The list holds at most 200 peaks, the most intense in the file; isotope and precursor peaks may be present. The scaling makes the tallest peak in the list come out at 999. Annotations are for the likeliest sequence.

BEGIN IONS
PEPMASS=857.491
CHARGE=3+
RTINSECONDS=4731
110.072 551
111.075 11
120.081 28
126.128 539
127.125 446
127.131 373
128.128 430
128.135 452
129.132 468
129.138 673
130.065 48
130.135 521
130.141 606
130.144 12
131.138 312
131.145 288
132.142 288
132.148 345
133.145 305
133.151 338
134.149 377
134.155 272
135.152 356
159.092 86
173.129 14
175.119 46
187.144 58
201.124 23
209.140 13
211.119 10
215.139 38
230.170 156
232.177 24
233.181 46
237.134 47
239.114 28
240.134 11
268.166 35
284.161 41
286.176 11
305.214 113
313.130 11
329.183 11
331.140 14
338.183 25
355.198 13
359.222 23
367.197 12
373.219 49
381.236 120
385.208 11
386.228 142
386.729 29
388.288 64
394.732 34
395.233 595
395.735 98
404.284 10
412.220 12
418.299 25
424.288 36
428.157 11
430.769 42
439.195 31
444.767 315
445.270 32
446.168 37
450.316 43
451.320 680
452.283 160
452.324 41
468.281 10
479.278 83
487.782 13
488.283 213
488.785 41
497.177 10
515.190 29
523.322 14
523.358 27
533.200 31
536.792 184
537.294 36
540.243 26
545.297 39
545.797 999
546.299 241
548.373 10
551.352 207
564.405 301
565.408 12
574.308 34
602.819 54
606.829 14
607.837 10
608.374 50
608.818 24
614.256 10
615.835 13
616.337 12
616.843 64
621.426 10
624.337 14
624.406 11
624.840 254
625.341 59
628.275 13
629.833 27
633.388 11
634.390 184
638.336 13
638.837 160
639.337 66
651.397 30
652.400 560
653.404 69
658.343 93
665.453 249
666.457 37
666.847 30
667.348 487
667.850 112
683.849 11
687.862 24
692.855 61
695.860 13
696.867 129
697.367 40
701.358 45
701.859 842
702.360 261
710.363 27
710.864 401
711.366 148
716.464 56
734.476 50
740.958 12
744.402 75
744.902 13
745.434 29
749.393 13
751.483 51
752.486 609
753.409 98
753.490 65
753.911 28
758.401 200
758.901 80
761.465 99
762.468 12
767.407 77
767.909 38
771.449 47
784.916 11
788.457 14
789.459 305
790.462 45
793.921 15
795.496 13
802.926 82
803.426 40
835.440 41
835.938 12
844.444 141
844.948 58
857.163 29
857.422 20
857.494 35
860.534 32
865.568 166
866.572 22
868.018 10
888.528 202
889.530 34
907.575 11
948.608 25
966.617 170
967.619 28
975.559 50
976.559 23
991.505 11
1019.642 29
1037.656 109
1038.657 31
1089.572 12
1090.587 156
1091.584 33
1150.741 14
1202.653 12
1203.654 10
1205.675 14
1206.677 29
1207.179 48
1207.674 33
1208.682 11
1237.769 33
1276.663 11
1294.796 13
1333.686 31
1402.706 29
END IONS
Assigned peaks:
Imm-H	110.07
Imm-H iso1	111.08
Imm-F	120.08
tag reporter	126.13
tag reporter	127.13
tag reporter	127.13
tag reporter	128.13
tag reporter	128.14
tag reporter	129.13
tag reporter	129.14
tag reporter	130.14
tag reporter	130.14
tag reporter	130.14
tag reporter	131.14
tag reporter	131.15
tag reporter	132.14
tag reporter	132.15
tag reporter	133.15
tag reporter	133.15
tag reporter	134.15
tag reporter	134.16
tag reporter	135.15
Imm-W	159.09
int(VT-CO)	173.13
int(TI-CO)	187.14
int(VT)	201.12
int(HV-CO)	209.14
int(TH-CO)	211.12
int(TI)	215.14
int(HV)	237.13
int(TH)	239.11
int(LAT-H2O)	268.17
int(LAT)	286.18
tag ion	305.21
int(WGS-H2O)	313.13
int(GSLA)	329.18
int(WGS)	331.14
int(VTH)	338.18
b4-H2O++	386.23
b4-H2O++ iso1	386.73
b4++	395.23
b4++ iso1	395.74
a1+	424.29
int(HVSD)	439.20
b5++	444.77
b5++ iso1	445.27
int(SDWG)	446.17
y1+	451.32
b1+	452.28
y1+ iso1	452.32
b6-H2O++	479.28
b6++	488.28
b6++ iso1	488.79
a2+	523.36
b7-H2O++	536.79
b7-H2O++ iso1	537.29
b7++	545.80
b7++ iso1	546.30
b2+	551.35
y2+	564.41
y2+ iso1	565.41
a3+	624.41
b8-H2O++	629.83
b3-H2O+	634.39
b8++	638.84
b8++ iso1	639.34
b3+	652.40
b3+ iso1	653.40
b9-H2O++	658.34
y3+	665.45
y3+ iso1	666.46
b9++	667.35
b9++ iso1	667.85
b10-H2O++	701.86
b10-H2O++ iso1	702.36
b10++	710.86
b10++ iso1	711.37
y4-H2O+	734.48
y4+	752.49
y4+ iso1	753.49
b11-H2O++	758.40
b11-H2O++ iso1	758.90
a4+	761.47
a4+ iso1	762.47
b11++	767.41
b11++ iso1	767.91
b4-H2O+	771.45
b4+	789.46
b4+ iso1	790.46
b12-H2O++	793.92
b12++	802.93
b12++ iso1	803.43
b13-H2O++	844.44
b13-H2O++ iso1	844.95
precursor+++	857.49
a5+	860.53
y5+	865.57
y5+ iso1	866.57
b5+	888.53
b5+ iso1	889.53
y6-H2O+	948.61
y6+	966.62
y6+ iso1	967.62
b6+	975.56
b6+ iso1	976.56
y7-H2O+	1019.64
y7+	1037.66
y7+ iso1	1038.66
b7+	1090.59
b7+ iso1	1091.58
y8+	1150.74
y9+	1237.77
b8+	1276.66
y10+	1294.80
b9+	1333.69
b10-H2O+	1402.71
Leading candidate: [TMTpro]-FVTHVSDWGSLATISTIK[TMTpro] [99%]
Molecular formula: C106[13C]14H190N24[15N]4O33 | Monoisotopic mass: 2569.4401 Da | Explained intensity: 88% | Bond coverage: 17 of 17 | Source protein: Protein CREG1 (Creg1, O88668) | Residues: 61-78 | Neutral mass: 2569.451 Da

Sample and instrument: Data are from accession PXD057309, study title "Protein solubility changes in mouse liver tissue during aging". Biological source: Mus musculus. Sample details: run type: fraction series; material: liver; fraction: 15. The peptides result from digestion with trypsin. Which instrument and fragmentation? Orbitrap Exploris 480 and HCD.